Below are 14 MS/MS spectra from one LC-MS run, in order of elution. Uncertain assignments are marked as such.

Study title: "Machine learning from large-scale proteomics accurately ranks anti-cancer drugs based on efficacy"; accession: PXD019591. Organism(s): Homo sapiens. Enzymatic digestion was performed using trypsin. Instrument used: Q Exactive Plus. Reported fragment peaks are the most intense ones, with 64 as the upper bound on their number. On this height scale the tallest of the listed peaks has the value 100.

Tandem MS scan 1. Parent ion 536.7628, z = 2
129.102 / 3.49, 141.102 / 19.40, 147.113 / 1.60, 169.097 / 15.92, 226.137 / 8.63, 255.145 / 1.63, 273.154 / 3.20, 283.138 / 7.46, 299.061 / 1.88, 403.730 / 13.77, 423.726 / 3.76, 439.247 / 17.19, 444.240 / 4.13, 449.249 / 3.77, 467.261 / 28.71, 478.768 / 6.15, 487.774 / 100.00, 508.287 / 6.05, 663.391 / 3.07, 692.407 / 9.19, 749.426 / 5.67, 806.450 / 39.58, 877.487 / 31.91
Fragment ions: -
Rank 1: unidentified

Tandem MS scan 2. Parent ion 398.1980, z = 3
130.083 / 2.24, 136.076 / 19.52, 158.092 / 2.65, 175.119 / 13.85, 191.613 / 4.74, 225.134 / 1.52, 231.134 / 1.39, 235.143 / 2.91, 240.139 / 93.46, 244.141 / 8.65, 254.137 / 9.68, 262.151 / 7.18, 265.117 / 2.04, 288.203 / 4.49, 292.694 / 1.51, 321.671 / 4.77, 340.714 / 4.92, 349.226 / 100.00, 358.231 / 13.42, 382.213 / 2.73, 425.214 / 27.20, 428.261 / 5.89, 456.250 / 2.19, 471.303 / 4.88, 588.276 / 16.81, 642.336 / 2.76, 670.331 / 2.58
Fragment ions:
ion	m/z
y1-NH3	158.092
y1	175.119
b4^2	191.613
b5-H2O^2	231.134
b5^2	240.139
y2	288.203
Rank 1: AGPRPTT[Phospho]GSLR
ID confidence: 15%
Competing matches: AGPRPTTGS[Phospho]LR, 10%; AGPRPT[Phospho]TGSLR, 10%
Localization is not certain.

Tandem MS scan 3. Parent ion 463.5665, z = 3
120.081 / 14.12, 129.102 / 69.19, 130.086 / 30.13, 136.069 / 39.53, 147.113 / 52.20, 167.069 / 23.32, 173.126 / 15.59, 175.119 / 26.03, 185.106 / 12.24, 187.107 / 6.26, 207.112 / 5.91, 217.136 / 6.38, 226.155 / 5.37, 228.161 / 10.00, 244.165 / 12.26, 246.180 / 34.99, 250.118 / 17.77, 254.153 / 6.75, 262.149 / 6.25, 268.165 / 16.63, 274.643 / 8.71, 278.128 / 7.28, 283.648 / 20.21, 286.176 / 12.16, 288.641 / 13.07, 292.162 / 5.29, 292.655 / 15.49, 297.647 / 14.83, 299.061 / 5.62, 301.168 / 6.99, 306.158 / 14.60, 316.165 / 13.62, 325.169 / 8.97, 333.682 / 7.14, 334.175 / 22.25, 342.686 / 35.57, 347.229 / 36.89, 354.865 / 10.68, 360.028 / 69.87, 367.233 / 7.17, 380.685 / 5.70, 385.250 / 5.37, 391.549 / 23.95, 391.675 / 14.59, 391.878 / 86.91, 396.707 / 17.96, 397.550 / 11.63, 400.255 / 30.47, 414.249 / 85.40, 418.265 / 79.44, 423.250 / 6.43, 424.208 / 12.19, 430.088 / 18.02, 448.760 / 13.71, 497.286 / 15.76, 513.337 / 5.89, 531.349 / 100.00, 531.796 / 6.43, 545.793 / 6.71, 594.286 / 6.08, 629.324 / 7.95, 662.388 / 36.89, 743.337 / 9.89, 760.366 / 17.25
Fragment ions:
ion	m/z
b2^2	129.102
y1-NH3	130.086
y1	147.113
y2	246.180
int(LAT-H2O)	268.165
int(LAT)	286.176
y3	347.229
b7-H3PO4^2	380.685
y4-H2O	400.255
y4	418.265
y5-H2O	513.337
y5	531.349
b6-H3PO4	629.324
y6	662.388
b7-H3PO4	760.366
Rank 1: KKES[Phospho]SSMLATVK
ID confidence: 55%
Competing matches: KKESS[Phospho]SMLATVK, 30%; KKESSS[Phospho]MLATVK, 10%
Localization is not certain.

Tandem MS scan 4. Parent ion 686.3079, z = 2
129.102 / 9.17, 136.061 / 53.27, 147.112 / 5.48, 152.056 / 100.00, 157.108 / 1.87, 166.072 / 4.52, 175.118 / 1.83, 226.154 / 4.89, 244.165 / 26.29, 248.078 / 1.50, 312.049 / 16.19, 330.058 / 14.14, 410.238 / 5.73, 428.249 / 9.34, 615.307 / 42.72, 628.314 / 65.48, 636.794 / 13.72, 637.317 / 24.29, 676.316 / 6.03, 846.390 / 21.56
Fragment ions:
ion	m/z
y1-H2O	129.102
y1	147.112
y2-H2O	226.154
y2	244.165
y4-H2O	410.238
y4	428.249
precursor-H3PO4^2	637.317
b6	676.316
b8-H3PO4	846.390
Rank 1: RGPSFMTS[Phospho]PSPK
ID confidence: 75%
Competing matches: RGPSFMT[Phospho]SPSPK, 10%
Localization is not certain.

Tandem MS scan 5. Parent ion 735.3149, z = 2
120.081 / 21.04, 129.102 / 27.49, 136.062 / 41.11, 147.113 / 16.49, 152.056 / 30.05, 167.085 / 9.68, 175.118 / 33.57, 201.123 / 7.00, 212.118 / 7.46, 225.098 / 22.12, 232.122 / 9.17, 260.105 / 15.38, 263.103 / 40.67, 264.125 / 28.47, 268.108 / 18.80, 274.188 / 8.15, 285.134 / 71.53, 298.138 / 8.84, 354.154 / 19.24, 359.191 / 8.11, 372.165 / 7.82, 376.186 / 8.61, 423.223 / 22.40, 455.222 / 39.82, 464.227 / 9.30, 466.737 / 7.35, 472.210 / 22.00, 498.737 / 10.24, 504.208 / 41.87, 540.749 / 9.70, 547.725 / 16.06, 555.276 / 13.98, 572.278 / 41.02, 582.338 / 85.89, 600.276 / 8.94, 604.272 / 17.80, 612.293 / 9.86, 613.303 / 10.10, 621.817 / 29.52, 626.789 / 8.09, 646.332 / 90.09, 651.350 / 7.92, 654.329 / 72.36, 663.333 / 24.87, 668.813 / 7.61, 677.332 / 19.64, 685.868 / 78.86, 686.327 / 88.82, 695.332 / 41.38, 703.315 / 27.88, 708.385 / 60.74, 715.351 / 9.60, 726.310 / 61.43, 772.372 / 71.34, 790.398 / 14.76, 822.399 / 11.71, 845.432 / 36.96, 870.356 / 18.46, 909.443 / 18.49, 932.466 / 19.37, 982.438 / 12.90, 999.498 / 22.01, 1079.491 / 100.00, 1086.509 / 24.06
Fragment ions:
ion	m/z
immonium F	120.081
y1	175.118
b2	263.103
y2	274.188
b3	376.186
y8-H3PO4^2	455.222
y8-CH4SO^2	472.210
y9-H3PO4^2	498.737
y8^2	504.208
y9^2	547.725
y10-H3PO4^2	555.276
a5	572.278
y5-CH4SO	582.338
b5	600.276
y10^2	604.272
y5	646.332
precursor-H3PO4^2	686.327
precursor-CH4SO^2	703.315
y6-H3PO4	715.351
precursor-H2O^2	726.310
y7-H3PO4	772.372
y7	870.356
y8-H3PO4	909.443
Rank 1: FDLSHGS[Phospho]PQM[Oxidation]VR
ID confidence: 99%
Competing matches: none in contention
Modified residues: phosphorylation on S7 and oxidation on M10; Backbone bonds with an ion: 7 of 11; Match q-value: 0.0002

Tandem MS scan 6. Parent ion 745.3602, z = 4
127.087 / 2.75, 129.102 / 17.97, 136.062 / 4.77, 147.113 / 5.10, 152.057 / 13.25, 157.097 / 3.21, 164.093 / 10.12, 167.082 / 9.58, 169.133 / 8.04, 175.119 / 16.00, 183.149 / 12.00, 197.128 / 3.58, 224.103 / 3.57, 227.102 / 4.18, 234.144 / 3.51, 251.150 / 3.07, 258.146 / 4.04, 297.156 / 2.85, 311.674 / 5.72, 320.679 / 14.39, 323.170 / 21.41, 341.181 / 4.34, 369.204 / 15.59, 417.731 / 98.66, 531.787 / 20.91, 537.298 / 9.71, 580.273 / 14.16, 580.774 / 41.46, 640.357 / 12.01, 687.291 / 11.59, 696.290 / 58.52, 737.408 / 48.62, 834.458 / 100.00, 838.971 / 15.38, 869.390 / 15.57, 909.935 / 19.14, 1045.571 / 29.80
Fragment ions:
ion	m/z
a2	129.102
b2	157.097
int(PV-CO)	169.133
y1	175.119
int(PV)	197.128
b3	258.146
y5-H2O^2	311.674
y5^2	320.679
int(PQP)	323.170
b4-H3PO4	341.181
y6^2	369.204
y7^2	417.731
b6-H3PO4	537.298
y5	640.357
y6	737.408
y7	834.458
y15^2	838.971
y19^2	1045.571
Rank 1: VGTT[Phospho]PVSS[Phospho]PSQTPRPQPGPIPPHTQVR
ID confidence: 55%
Competing matches: VGTT[Phospho]PVS[Phospho]SPSQTPRPQPGPIPPHTQVR, 15%; VGTTPVS[Phospho]S[Phospho]PSQTPRPQPGPIPPHTQVR, 5%
Localization is not certain.

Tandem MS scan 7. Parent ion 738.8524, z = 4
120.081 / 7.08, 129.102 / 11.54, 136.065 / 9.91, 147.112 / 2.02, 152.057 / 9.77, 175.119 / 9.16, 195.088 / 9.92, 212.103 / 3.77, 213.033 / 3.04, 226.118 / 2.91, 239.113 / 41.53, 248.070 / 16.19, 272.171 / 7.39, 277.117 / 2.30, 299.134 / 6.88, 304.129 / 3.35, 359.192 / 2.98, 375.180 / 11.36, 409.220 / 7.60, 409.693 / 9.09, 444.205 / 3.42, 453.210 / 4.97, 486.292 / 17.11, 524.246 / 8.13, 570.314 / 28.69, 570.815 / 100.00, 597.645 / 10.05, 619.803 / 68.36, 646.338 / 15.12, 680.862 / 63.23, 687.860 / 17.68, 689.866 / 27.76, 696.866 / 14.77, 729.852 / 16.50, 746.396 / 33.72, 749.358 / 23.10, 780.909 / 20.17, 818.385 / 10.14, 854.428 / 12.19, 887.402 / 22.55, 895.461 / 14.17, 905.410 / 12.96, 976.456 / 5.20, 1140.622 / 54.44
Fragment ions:
ion	m/z
y1	175.119
b2-NH3	226.118
y6^2	375.180
y3	409.220
y7-H3PO4^2	409.693
y8-H3PO4^2	453.210
y4	524.246
b12^2	646.338
b13-H2O^2	687.860
b13^2	696.866
b14^2	746.396
y6	749.358
b15-H2O^2	780.909
y7-H3PO4	818.385
b17-H2O^2	895.461
y8-H3PO4	905.410
y9-H3PO4	976.456
Rank 1: KNQTALDALHAQTVSQTAASS[Phospho]PQDAYR
ID confidence: 90%
Competing matches: none in contention
Modified residues: phosphorylation on S21; Backbone bonds with an ion: 7 of 26

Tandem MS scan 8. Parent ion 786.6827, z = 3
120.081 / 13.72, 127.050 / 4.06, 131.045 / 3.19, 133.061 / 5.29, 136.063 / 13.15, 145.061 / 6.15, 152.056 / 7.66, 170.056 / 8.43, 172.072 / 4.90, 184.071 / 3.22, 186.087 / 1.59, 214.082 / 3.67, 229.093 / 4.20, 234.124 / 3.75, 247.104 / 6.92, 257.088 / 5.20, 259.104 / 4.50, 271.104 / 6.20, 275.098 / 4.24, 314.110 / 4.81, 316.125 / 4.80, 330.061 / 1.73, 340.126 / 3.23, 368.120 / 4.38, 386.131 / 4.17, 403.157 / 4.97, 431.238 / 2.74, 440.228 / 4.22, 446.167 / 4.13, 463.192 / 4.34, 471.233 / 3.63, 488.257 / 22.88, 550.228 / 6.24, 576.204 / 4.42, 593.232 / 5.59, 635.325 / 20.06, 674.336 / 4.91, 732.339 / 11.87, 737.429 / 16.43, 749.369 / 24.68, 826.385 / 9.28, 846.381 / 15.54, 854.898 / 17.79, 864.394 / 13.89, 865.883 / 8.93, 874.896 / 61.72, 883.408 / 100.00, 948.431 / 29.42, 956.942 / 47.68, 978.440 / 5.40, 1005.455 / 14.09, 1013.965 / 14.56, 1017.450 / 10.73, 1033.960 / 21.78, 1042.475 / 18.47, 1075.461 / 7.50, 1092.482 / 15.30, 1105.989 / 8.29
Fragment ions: -
Rank 1: unknown

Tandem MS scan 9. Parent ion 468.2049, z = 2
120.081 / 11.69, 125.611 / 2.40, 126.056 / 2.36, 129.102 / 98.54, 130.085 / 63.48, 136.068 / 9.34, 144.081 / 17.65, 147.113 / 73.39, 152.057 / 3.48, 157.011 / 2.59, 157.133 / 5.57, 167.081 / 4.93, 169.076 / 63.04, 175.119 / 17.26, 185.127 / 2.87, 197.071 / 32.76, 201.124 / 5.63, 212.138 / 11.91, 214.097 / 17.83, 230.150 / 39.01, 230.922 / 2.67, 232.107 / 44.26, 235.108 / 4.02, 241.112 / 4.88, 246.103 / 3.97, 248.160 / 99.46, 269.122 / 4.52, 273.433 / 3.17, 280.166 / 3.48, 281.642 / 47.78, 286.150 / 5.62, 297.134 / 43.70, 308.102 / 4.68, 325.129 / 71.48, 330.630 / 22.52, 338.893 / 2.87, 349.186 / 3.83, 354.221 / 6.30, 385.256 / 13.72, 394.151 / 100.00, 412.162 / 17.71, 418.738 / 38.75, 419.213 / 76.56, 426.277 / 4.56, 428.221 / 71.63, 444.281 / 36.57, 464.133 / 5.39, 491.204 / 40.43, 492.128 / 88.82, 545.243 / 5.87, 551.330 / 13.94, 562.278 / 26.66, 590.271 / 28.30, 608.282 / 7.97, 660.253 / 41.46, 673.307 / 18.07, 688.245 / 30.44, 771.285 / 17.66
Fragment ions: -
Rank 1: no peptide assigned

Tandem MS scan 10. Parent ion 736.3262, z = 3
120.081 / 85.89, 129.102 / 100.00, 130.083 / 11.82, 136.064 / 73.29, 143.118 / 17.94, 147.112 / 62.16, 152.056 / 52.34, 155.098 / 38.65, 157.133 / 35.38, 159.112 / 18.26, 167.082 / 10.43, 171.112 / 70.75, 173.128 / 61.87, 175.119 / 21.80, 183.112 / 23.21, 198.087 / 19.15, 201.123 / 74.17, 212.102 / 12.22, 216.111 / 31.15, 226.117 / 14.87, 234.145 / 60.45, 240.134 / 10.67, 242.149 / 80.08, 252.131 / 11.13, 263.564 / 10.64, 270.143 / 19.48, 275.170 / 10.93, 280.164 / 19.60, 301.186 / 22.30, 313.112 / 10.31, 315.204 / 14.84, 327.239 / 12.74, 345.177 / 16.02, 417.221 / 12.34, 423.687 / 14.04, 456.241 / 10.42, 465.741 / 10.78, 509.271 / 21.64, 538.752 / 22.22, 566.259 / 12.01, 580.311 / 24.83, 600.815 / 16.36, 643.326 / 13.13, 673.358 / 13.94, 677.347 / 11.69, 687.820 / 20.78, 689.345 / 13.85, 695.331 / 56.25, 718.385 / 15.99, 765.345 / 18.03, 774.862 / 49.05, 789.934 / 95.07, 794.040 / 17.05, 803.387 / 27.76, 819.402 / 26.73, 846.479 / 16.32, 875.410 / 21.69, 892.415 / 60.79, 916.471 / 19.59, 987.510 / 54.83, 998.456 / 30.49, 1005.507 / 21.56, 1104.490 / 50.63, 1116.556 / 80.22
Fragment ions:
ion	m/z
immonium F	120.081
y1-H2O	129.102
y1	147.112
a2	173.128
b2-H2O	183.112
b2	201.123
y2	234.145
b3-H2O	270.143
y3-NH3	345.177
b5-H2O	456.241
y4	509.271
y5	580.311
y6	695.331
b15-H3PO4^2	765.345
y14-H3PO4^2	774.862
y8-H3PO4	892.415
y19-H3PO4^2	998.456
y9-H3PO4	1005.507
b11	1104.490
Rank 1: LSSVSSHDSGFIS[Phospho]QDAFQSK
ID confidence: 98%
Competing matches: none in contention
Modified residues: phosphorylation on S13; Backbone bonds with an ion: 7 of 19; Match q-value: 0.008

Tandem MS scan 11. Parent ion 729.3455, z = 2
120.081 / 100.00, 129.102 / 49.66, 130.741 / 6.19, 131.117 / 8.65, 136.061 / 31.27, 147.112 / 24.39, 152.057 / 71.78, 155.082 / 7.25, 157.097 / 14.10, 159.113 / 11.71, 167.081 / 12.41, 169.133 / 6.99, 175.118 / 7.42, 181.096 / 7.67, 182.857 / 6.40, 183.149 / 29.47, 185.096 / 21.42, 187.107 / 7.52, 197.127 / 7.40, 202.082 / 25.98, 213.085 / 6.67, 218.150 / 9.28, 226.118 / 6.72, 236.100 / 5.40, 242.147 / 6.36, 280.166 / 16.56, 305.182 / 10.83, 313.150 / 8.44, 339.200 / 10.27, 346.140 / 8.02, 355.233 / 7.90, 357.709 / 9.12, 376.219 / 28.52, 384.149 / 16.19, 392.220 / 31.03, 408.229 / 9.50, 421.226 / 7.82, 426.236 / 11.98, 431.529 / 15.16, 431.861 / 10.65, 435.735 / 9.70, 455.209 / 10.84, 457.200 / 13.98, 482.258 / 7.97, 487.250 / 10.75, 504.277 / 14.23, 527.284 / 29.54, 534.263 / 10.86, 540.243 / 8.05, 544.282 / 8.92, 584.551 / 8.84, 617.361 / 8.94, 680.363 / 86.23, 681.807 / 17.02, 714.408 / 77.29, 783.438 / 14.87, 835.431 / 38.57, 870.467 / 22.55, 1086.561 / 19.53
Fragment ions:
ion	m/z
y1-H2O	129.102
y1	147.112
y2	218.150
y3	305.182
y4	376.219
precursor-H3PO4^2	680.363
Rank 1: AC[Carbamidomethyl]PKKT[Phospho]NTTASAK
ID confidence: 45%
Competing matches: KHS[Phospho]M[Oxidation]LFIEASAK, 15%
Another sequence also explains some of the peaks.

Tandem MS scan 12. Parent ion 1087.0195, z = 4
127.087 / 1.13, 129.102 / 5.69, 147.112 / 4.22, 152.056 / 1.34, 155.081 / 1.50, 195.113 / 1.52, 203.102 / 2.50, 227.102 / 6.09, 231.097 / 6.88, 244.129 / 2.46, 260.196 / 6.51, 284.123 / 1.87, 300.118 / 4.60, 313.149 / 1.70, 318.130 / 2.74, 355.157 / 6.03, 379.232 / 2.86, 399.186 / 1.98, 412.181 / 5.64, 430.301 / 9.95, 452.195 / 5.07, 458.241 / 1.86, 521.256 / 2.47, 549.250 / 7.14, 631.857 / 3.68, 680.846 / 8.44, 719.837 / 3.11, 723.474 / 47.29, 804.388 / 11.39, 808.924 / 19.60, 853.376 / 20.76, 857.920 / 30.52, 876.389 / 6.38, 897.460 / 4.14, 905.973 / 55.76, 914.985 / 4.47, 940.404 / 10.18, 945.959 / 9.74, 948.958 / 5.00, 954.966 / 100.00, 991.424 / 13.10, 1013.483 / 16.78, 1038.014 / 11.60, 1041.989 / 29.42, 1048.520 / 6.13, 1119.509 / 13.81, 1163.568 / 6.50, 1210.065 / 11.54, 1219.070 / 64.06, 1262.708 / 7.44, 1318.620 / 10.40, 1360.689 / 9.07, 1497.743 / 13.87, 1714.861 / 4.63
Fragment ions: -
Rank 1: not identified

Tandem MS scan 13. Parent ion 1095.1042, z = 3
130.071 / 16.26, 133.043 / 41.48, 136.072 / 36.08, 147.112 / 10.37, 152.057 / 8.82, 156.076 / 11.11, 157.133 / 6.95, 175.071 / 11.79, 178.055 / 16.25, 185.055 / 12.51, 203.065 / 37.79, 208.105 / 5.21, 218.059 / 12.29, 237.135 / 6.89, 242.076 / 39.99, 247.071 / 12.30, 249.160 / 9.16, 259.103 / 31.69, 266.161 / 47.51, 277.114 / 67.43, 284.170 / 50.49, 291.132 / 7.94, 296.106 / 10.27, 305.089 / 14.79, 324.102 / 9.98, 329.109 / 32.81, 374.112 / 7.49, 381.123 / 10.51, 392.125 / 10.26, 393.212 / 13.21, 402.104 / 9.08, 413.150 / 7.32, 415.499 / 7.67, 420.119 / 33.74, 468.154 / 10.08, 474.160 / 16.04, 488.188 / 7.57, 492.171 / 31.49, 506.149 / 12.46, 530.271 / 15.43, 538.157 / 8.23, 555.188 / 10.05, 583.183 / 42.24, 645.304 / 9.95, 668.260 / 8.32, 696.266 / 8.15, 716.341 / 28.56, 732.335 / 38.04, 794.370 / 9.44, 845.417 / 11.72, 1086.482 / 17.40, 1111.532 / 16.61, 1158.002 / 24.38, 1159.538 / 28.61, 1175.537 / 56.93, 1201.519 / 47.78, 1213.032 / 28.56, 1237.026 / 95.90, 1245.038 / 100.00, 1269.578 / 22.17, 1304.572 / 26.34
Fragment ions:
ion	m/z
immonium C(cam)	133.043
y1	147.112
a2	175.071
b2-H2O	185.055
b2	203.065
b3-H2O	242.076
int(SGN)	259.103
y2-H2O	266.161
y2	284.170
int(SGC[Carbamidomethyl])	305.089
int(GC[Carbamidomethyl]Y)	381.123
a4	392.125
b4-H2O	402.104
b4	420.119
int(SGC[Carbamidomethyl]Y)	468.154
y4	530.271
a5	555.188
b5	583.183
y5	645.304
b6	696.266
y6	732.335
y7	845.417
y10-CH4SO	1111.532
y10	1175.537
y11	1304.572
Rank 1: DSGC[Carbamidomethyl]YIS[Phospho]SGNSDNGKEDLESENLSDM[Oxidation]VHK
ID confidence: 35%
Competing matches: DSGC[Carbamidomethyl]YISS[Phospho]GNSDNGKEDLESENLSDM[Oxidation]VHK, 30%; DSGC[Carbamidomethyl]YISSGNS[Phospho]DNGKEDLESENLSDM[Oxidation]VHK, 20%
Localization is not certain.

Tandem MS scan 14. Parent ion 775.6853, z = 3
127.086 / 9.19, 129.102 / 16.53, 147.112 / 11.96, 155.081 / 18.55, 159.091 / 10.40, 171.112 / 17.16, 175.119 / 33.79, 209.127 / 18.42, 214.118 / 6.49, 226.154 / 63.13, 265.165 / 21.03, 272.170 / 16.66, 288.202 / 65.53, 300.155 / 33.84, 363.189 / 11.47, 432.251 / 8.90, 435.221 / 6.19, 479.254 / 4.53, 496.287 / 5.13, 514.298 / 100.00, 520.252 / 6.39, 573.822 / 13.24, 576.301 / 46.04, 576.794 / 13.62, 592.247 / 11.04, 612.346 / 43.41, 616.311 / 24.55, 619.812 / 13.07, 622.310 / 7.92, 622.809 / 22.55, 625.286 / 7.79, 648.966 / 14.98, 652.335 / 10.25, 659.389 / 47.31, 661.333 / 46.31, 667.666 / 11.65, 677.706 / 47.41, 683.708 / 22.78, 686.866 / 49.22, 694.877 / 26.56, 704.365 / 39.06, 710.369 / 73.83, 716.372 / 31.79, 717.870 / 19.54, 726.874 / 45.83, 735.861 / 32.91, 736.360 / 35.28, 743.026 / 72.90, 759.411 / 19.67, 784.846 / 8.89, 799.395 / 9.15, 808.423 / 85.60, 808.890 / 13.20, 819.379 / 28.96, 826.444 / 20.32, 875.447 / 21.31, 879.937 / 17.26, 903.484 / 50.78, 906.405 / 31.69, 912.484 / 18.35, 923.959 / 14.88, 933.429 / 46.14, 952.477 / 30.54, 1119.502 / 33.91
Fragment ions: -
Rank 1: unassigned